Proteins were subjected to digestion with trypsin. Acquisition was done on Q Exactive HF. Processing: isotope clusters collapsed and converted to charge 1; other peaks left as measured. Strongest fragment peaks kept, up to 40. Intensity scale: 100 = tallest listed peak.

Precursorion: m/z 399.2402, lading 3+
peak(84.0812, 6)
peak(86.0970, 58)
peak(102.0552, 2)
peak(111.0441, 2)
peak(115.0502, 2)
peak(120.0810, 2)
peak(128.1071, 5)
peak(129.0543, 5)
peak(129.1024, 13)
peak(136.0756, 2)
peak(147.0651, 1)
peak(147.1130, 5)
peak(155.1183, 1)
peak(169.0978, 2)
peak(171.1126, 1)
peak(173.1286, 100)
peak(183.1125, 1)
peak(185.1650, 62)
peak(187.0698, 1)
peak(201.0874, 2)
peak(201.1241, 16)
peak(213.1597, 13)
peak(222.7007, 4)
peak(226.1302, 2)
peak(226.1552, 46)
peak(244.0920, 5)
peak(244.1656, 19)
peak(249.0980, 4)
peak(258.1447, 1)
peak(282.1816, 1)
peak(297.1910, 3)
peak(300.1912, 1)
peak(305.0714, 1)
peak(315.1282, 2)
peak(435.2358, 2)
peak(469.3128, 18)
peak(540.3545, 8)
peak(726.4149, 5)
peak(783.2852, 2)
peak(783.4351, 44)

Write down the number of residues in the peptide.
Number of residues: 12.

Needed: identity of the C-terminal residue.
The residue is lysine (K).

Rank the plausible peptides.
VLSIGGEAPKPK, 99%

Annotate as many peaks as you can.
147.1130 [y_1] | 244.1656 [y_2] | 469.3128 [y_4] | 540.3545 [y_5] | 726.4149 [y_7] | 783.4351 [y_8] | 213.1597 [b_2] | 300.1912 [b_3] | 129.1024 [y_1-H2O] | 226.1552 [y_2-H2O] | 282.1816 [b_3-H2O] | 185.1650 [a_2] | 115.0502 [int GG] | 169.0978 [int AP] | 171.1126 [int IG] | 173.1286 [int LS-CO] | 183.1125 [int LS-H2O] | 187.0698 [int GE] | 201.0874 [int EA] | 201.1241 [int LS] | 244.0920 [int GGE] | 258.1447 [int SIG] | 297.1910 [int APK] | 315.1282 [int GGEA] | 84.0812 [Imm-K-NH3] | 86.0970 [Imm-L/I] | 102.0552 [Imm-E]

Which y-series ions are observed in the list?
y1, y2, y4, y5, y7 and y8.

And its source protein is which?
Elongation factor 1-alpha (BJF96_g64, A0AA44WUX7), residues 172 to 183 (shared; other genes: 1).

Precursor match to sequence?
The calculated m/z is 399.2397, so the error is +1.3 ppm.

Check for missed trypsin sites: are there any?
The peptide contains none.